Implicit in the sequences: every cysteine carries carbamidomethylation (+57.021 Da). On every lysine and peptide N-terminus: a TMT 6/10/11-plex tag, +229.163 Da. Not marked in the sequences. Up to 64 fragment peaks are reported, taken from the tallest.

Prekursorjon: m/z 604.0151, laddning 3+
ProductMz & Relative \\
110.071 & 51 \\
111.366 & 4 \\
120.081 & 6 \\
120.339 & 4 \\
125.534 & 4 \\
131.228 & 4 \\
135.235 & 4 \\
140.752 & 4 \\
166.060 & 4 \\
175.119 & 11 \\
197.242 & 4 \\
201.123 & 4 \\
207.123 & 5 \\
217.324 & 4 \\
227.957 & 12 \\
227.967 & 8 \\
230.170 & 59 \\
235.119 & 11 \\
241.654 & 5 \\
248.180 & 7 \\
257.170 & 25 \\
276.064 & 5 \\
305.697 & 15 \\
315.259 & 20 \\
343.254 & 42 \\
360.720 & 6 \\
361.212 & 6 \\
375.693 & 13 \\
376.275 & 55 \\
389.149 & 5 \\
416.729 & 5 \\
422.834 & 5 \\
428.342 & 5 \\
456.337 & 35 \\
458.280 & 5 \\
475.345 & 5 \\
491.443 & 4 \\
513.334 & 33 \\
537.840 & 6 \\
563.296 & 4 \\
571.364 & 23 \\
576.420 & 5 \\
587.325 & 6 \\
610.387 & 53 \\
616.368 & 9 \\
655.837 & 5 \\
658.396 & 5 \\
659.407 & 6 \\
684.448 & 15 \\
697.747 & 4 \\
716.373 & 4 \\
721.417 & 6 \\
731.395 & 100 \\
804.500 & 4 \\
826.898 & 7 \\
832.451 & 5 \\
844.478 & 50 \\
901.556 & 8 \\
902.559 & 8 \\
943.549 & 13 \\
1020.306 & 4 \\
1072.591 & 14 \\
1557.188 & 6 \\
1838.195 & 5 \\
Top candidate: IICDLVEQPHK
How sure: 99%
Precursor mass error: +0.6 ppm; Intensity explained: 70%; Bonds covered: 10 of 10; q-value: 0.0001; Source protein: Unconventional myosin ID (Myo31DF, Q23978); Position in protein: 435-445; Neutral mass: 1809.023 Da
Annotated peaks:
* 376.275 = y1
* 513.334 = y2
* 257.170 = y2++
* 610.387 = y3
* 305.697 = y3++
* 343.254 = b1
* 456.337 = b2
* 616.368 = b3
* 731.395 = b4
* 844.478 = b5
* 943.549 = b6
* 1072.591 = b7
* 721.417 = y4-NH3
* 361.212 = y4-NH3++
* 315.259 = a1
* 428.342 = a2
* 207.123 = internal-PH-CO
* 235.119 = internal-PH
* 276.064 = internal-CD
* 389.149 = internal-ICD
* 110.071 = imm H
* 230.170 = tag ion

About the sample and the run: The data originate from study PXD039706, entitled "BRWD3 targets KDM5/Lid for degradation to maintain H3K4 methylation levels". Species sampled: Drosophila melanogaster. Conditions of this sample: material: embryos; time: 18-24 h after egg laying; extract: anti-HA immunoprecipitation; mixed conditions: BRWD3-HA IP and Oregon-R control IP, 3 replicates each. Proteins were subjected to digestion with trypsin. Mass spectrometer Orbitrap Fusion, fragmentation HCD.